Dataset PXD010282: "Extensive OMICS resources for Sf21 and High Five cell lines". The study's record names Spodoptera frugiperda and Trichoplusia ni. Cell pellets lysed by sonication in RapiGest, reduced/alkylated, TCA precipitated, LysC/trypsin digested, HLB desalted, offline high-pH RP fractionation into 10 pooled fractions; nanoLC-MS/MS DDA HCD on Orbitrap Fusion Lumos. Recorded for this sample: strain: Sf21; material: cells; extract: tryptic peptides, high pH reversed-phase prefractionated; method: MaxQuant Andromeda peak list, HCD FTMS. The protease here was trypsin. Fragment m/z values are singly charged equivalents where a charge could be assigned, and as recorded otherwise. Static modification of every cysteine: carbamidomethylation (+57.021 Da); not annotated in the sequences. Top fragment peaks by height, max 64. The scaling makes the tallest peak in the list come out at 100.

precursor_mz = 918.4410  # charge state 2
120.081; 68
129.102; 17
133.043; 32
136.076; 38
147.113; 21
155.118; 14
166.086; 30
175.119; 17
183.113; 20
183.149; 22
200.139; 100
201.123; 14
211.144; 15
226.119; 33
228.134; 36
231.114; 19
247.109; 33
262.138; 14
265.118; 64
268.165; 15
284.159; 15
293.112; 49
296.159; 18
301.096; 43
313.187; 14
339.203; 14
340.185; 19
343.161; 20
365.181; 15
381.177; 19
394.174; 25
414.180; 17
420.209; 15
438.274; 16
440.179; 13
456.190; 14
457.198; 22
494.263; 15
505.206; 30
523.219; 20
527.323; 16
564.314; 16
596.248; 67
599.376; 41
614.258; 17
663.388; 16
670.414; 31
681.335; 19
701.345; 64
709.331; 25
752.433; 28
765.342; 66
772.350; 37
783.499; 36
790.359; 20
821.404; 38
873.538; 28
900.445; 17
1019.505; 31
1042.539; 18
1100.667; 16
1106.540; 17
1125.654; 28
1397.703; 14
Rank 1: EYFTYLTPPGELYDK [moderate]
Fragment annotation: 120.081: imm. F, 265.118: a2, 293.112: b2, 136.076: imm. Y, 821.404: y7, 1019.505: y9, 147.113: y1, 523.219: b4-H2O, 381.177: internal PPGE, 296.159: internal TPP, 129.102: y1-H2O, 900.445: y8-H2O, 494.263: internal PPGEL, 262.138: y2, 440.179: b3